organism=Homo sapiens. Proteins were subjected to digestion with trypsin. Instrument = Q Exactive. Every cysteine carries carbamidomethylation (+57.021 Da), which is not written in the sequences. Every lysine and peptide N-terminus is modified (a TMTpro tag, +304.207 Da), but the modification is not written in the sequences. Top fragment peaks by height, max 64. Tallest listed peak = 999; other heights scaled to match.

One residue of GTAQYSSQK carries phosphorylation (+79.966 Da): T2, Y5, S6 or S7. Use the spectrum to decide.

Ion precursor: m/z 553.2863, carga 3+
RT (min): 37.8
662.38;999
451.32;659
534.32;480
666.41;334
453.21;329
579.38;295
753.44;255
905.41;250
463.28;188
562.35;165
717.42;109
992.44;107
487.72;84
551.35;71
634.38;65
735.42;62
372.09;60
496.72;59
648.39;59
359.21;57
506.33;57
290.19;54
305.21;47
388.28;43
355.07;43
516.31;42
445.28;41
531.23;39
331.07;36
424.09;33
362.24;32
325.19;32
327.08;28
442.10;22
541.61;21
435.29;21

The ion evidence from y4 at 753.44 and b5 at 905.41 matches a modified Y5 and not a modification on S6. Placement on Y5 fits y3 at 666.41, y4 at 753.44 and b5 at 905.41; placement on S7 does not. The site that agrees with b2 at 463.28, b3 at 534.32 and b4 at 662.38 is Y5 and not T2. Localized to Y5: GTAQY[Phospho]SSQK.

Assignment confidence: 99%
Fragment ions:
451.32  y1
579.38  y2
290.19  y2^2
666.41  y3
753.44  y4
362.24  b1
463.28  b2
534.32  b3
662.38  b4
905.41  b5
992.44  b6
562.35  y2-NH3
648.39  y3-H2O
325.19  y3-NH3^2
735.42  y4-H2O
516.31  b3-H2O
435.29  a2
506.33  a3
634.38  a4
331.07  Y[Phospho]S internal
372.09  QY[Phospho] internal
305.21  cleaved tag